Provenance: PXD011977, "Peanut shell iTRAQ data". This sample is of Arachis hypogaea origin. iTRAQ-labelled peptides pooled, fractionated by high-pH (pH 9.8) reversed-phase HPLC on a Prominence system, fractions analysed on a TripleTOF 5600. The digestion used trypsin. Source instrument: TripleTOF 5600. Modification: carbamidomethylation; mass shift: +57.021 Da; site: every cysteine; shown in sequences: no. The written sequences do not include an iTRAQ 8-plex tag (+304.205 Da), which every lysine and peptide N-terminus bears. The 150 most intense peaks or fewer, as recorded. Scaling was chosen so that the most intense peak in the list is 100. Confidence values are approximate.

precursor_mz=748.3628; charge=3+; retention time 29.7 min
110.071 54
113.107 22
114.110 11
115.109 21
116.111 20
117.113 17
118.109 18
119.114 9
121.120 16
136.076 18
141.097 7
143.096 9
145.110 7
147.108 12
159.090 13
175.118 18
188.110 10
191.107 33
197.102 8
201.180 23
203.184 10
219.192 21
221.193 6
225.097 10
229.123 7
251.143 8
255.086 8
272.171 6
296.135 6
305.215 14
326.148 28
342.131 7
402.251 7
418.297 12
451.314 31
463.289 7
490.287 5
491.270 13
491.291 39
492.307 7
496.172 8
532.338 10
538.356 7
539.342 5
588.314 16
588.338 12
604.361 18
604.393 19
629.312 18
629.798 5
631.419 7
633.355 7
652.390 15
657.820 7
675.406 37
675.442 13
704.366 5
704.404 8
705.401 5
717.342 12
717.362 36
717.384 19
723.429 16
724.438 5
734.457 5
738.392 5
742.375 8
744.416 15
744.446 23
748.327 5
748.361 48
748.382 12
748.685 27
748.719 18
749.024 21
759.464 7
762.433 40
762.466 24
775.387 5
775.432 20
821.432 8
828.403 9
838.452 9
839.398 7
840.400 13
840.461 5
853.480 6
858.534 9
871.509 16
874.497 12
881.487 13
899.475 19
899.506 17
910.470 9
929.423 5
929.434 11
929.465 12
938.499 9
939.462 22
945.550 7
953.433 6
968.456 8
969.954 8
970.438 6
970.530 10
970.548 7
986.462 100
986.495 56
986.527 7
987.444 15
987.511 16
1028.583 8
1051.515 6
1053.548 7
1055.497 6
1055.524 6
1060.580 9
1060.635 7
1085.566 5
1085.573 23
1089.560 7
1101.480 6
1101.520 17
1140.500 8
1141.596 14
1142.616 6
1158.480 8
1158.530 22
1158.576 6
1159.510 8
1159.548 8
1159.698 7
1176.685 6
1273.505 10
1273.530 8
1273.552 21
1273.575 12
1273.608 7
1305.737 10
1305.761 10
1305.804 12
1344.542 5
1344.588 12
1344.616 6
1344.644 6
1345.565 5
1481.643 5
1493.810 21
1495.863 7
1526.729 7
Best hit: WIASHADGN[+0.9840]GPDEWLNR
Conf.: 0.99
Modified residues: deamidation on N9; Precursor error: -2.0 ppm; Matched intensity: 39%; Backbone bonds with an ion: 13 of 16; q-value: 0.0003; Precursor neutral mass: 2242.067 Da
Interpreted peaks: 986.46 = y8, 110.07 = H immonium, 748.36 = prec(3+), 762.43 = b4, 491.29 = b1, 675.41 = b3, 717.36 = y5, 744.45 = b4-18, 1085.57 = b7, 1158.53 = y10, 113.11 = tag reporter, 115.11 = tag reporter, 1273.55 = y11, 116.11 = tag reporter, 629.31 = b9(2+), 175.12 = y1, 118.11 = tag reporter, 899.51 = b5, 117.11 = tag reporter, 871.51 = a5, 121.12 = tag reporter, 588.31 = y4, 881.49 = b5-18, 159.09 = W immonium, 1344.59 = y12, 929.43 = y7, 114.11 = tag reporter, 119.11 = tag reporter, 742.38 = prec-18(3+), 968.46 = y8-18, 1140.50 = y10-18, 402.25 = y3, 342.13 = int PDE, 463.29 = a1, 970.55 = b6, 657.82 = b10(2+), 1526.73 = b12, 1101.48 = y9, 296.14 = int ASH, 1481.64 = y13